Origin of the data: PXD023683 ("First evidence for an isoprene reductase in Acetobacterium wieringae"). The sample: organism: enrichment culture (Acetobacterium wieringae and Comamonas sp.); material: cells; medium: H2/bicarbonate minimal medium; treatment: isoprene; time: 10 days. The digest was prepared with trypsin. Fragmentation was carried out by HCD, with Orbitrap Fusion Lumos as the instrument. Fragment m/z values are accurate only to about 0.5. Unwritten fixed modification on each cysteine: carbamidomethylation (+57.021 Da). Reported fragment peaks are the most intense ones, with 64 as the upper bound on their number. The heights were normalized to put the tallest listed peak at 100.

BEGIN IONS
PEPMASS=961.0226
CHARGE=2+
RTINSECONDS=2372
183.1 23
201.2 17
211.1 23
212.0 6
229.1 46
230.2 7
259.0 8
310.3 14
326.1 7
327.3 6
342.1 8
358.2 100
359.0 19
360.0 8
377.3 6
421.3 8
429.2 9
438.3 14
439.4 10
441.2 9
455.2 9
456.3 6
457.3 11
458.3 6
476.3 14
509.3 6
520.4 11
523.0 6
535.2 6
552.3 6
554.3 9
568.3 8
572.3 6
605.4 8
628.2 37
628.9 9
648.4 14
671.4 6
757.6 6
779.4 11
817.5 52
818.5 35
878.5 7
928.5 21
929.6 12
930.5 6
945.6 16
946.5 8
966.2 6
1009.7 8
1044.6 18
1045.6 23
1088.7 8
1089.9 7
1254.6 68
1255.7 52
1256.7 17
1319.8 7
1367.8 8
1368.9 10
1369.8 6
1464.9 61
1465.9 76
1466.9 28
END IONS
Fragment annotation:
377.3: y3 +MVK
476.3: y4 +V
605.4: y5 +E
817.5: y7 +PD
945.6: y8 +Q
1044.6: y9 +V
523.0: y9(2+)
1254.6: y11 +PI
628.2: y11(2+)
1367.8: y12 +L
1464.9: y13 +P
229.1: b2 +VE
358.2: b3 +E
457.3: b4 +V
554.3: b5 +P
928.5: y8-NH3
211.1: b2-H2O
201.2: a2
429.2: a4
359.0: b3 M+1
929.6: y8-NH3 M+1
946.5: y8 M+1
1255.7: y11 M+1
Peptide call: VEEVPLPIVQPDEVMVK
How sure: 0.99
Molecular formula: C87H145N19O27S
Calculated mass: 1920.0278 Da
Precursor mass error: +1.5 ppm
Bonds covered: 11 of 16